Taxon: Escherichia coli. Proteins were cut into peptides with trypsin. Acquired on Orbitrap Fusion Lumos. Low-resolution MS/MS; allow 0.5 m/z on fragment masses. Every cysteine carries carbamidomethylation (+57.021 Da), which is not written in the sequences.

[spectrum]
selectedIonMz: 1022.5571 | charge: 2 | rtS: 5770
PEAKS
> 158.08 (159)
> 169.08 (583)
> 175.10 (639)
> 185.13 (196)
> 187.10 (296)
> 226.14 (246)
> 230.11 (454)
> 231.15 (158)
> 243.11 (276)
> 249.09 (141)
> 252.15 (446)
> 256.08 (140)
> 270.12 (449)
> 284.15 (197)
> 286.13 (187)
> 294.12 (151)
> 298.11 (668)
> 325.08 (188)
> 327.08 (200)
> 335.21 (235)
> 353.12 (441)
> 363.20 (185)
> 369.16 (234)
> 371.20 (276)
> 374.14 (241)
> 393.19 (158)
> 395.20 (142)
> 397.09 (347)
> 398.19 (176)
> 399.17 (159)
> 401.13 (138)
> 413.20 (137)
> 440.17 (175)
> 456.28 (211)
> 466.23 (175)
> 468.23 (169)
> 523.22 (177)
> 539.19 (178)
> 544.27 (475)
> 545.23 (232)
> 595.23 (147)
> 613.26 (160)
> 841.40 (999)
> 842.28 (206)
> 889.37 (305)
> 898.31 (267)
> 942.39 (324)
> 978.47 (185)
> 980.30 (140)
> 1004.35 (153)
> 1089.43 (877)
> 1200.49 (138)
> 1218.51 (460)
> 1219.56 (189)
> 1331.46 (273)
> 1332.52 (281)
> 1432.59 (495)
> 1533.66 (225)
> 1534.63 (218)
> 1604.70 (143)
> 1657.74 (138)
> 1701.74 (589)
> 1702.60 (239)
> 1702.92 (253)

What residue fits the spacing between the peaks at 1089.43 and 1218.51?
The observed gap, 129.08, agrees with the residue mass of glutamate (E), 129.04.

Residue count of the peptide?
19 residues long.

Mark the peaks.
841.40 → y8
1089.43 → y10
175.10 → y1
1701.74 → y16
1432.59 → y13
544.27 → y5
1218.51 → y11
942.39 → y9
187.10 → a2
1332.52 → y12+i
1331.46 → y12
374.14 → y3
1702.60 → y16+i
1533.66 → y14
1534.63 → y14+i
842.28 → y8+i
1219.56 → y11+i
325.08 → b3-H2O
286.13 → y2-NH3
440.17 → b4
158.08 → y1-NH3
595.23 → b6-NH3
1604.70 → y15
1200.49 → y11-H2O

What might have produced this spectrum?
LTKPATTLEFTPAEVAAQR
ID confidence: 99%

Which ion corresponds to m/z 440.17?
m/z 440.17 corresponds to b4, i.e. the first 4 residues (LTKP), charge 1+.

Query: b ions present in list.
b4.

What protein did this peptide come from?
Thiamine-binding periplasmic protein (thiB, P31550), residues 296 to 314.

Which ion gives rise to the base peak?
That peak, m/z 841.40, is y8: the last 8 residues (PAEVAAQR), charge 1+.